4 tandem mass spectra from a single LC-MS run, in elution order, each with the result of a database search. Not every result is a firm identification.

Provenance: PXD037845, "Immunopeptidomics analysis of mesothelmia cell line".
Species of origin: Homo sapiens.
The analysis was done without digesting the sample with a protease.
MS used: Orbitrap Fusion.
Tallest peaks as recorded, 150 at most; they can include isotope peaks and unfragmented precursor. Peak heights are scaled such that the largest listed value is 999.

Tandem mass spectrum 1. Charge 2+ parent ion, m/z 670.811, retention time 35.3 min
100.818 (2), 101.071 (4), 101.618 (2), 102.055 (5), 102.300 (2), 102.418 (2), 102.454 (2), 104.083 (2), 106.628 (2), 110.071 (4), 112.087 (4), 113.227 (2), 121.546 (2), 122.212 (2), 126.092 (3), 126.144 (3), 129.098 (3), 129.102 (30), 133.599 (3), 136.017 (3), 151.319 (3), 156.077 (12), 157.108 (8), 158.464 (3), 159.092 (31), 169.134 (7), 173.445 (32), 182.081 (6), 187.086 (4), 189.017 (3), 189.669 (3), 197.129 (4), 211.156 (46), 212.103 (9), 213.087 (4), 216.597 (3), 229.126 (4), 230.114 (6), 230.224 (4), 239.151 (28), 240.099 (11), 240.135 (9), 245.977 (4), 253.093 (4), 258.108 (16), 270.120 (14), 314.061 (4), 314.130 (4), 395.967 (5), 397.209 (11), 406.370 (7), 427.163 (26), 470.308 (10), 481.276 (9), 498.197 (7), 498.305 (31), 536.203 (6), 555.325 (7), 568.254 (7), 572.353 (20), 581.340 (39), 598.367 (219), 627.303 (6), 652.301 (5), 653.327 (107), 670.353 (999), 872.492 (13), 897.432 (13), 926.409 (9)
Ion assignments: {"182.081": "y1", "397.209": "y3", "627.303": "y5", "897.432": "y8", "258.108": "b2", "240.099": "b2-H2O", "427.163": "b3-NH3", "498.197": "b4-NH3", "568.254": "b5-H2O", "926.409": "b8-H2O", "101.071": "a1", "230.114": "a2", "102.055": "immonium E", "159.092": "immonium W"}
Sequence: QEWAAQTEKSY
Confidence in the match: probable, 90%
Theoretical neutral mass: 1339.6044 Da
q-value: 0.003
Protein match: DNA-directed RNA polymerase I subunit RPA1 (POLR1A, O95602)

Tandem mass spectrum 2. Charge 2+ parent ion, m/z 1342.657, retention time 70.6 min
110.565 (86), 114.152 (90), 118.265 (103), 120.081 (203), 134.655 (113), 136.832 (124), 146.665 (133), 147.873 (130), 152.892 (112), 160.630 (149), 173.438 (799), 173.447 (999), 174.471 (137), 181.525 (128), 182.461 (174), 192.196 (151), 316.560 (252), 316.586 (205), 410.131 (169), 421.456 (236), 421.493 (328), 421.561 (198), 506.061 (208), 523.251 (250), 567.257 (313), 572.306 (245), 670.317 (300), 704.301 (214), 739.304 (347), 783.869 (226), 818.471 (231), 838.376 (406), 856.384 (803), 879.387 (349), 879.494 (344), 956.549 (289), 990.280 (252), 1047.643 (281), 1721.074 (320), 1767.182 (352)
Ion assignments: no ion series assigned
Sequence: unknown

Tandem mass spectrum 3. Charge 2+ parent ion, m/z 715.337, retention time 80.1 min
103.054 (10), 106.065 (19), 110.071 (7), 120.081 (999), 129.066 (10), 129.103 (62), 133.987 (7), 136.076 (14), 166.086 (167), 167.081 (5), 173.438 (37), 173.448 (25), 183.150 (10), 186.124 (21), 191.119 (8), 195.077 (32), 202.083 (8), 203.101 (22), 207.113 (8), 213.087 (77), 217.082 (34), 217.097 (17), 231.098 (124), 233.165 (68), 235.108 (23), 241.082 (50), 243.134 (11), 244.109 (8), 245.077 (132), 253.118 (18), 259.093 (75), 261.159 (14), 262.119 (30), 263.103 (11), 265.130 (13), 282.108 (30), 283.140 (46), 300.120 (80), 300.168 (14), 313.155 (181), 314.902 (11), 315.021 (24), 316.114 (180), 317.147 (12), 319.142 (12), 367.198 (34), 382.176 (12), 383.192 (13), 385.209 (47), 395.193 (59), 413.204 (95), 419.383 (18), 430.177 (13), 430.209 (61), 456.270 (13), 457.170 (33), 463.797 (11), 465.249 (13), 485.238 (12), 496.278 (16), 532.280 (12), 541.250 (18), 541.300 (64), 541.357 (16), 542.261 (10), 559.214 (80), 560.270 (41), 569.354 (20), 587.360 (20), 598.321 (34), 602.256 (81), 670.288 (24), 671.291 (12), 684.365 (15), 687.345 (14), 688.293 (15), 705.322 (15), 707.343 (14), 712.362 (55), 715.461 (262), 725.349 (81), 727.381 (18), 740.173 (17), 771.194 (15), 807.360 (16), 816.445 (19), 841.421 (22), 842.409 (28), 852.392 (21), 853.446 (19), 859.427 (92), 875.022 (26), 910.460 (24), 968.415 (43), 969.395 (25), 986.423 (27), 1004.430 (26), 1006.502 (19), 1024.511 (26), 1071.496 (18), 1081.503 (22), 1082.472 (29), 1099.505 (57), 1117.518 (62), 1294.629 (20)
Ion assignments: {"166.086": "y1", "313.155": "y2", "725.349": "y6", "853.446": "y7", "910.460": "y8", "1024.511": "y9", "259.093": "b2", "705.322": "b6", "1004.430": "b9", "1117.518": "b10", "707.343": "y6-H2O", "1006.502": "y9-H2O", "241.082": "b2-H2O", "559.214": "b5-H2O", "688.293": "b6-NH3", "986.423": "b9-H2O", "1099.505": "b10-H2O", "231.098": "a2", "186.124": "internal-GK", "213.087": "internal-PD", "233.165": "internal-LF-CO", "261.159": "internal-LF", "262.119": "internal-FN", "282.108": "internal-PDS-H2O", "300.120": "internal-PDS", "300.168": "internal-NGK", "319.142": "internal-FNG", "413.204": "internal-PDSL", "560.270": "internal-PDSLF", "120.081": "immonium F"}
Sequence: EEFNGKPDSLFF
Confidence in the match: confident, 99%
Theoretical neutral mass: 1428.6561 Da
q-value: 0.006
Protein match: Anoctamin-6 (ANO6, Q4KMQ2)

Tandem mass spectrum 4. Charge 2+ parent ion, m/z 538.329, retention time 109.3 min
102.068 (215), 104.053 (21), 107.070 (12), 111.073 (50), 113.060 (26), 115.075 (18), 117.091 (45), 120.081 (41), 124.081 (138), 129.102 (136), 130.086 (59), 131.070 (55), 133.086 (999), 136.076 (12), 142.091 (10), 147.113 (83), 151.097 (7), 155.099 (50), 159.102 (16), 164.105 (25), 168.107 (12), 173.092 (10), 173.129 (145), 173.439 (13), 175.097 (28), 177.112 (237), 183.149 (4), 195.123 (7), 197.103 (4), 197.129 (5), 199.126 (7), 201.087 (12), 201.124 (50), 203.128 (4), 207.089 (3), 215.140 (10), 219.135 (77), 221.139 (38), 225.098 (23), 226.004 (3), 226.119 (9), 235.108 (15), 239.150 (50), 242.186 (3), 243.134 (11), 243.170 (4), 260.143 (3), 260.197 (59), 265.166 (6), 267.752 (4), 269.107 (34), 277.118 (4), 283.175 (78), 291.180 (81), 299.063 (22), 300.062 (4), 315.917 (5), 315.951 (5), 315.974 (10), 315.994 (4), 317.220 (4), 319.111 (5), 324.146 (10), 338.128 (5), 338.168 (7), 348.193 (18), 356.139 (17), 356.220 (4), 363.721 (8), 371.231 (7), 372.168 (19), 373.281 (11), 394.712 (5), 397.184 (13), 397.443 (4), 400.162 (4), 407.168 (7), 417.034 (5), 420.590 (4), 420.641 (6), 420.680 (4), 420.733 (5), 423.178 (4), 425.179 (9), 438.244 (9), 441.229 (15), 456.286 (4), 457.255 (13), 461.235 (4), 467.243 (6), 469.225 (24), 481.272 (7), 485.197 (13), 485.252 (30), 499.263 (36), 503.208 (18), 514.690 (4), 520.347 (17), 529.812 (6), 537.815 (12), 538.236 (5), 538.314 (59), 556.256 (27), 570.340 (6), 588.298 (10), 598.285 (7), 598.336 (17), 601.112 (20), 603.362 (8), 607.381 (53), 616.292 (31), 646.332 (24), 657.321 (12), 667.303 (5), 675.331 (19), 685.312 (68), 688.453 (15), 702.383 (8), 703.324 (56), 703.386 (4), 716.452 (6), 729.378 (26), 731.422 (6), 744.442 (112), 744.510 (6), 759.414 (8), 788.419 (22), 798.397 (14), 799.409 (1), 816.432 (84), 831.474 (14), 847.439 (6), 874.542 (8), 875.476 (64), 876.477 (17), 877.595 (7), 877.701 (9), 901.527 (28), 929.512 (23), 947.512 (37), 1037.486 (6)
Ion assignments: no ion series assigned
Sequence: no reliable match
Several fragments fit a peptide of similar m/z: SLMHSFILK/2 at m/z 538.30, with y1 147.113, b2 201.124, y2 260.197, y3 373.281, b4 469.225, y4 520.347, b5 556.256, y5 607.381, b6 703.324, y6 744.442, y7 875.476